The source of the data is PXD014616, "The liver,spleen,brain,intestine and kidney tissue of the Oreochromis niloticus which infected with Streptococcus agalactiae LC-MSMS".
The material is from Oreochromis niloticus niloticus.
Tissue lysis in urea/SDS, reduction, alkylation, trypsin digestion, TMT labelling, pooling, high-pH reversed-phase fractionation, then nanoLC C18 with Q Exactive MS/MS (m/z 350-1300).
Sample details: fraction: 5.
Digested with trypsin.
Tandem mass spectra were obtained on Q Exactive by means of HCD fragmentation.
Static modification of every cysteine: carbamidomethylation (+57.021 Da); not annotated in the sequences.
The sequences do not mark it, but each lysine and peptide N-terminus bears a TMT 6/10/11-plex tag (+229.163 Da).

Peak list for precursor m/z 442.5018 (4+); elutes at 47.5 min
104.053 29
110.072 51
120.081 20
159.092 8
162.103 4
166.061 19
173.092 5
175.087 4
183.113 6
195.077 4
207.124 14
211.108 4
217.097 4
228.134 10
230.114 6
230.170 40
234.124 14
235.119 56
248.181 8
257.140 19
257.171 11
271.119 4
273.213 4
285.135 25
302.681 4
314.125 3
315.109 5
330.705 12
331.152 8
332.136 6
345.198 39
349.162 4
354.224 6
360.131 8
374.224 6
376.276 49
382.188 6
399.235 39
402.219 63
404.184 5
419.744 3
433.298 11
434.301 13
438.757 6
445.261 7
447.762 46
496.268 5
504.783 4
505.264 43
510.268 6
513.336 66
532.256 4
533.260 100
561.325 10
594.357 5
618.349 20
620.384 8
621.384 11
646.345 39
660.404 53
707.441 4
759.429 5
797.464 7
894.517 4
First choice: N[Deamidated]GMILNPHFHK
ID confidence: 99%
PTMs: deamidation on N1
Elemental formula: C75[13C]8H129N19[15N]2O19S
Mass error: +4.4 ppm
Intensity explained: 81%
Backbone bonds with an ion: 10 of 10
Protein match: 60S ribosomal protein L13 (RPL13, I3JF29)
Protein positions: 6-16
Neutral mass: 1765.978 Da
Order taken from the database: none
Labelled peaks:
imm. M 104.053
imm. H 110.072
imm. F 120.081
int. PH-CO 207.124
int. LN 228.134
intact tag 230.170
int. PH 235.119
int. HF-CO 257.140
y2++ 257.171
int. HF 285.135
y3++ 330.705
b1 345.198
int. NPH 349.162
a2 374.224
y1 376.276
int. PHF 382.188
y4++ 399.235
b2 402.219
y5++ 447.762
y6-NH3++ 496.268
y6++ 504.783
a3 505.264
y2 513.336
b3 533.260
y7++ 561.325
a4 618.349
b4 646.345
y3 660.404
b5 759.429
y4 797.464
y5 894.517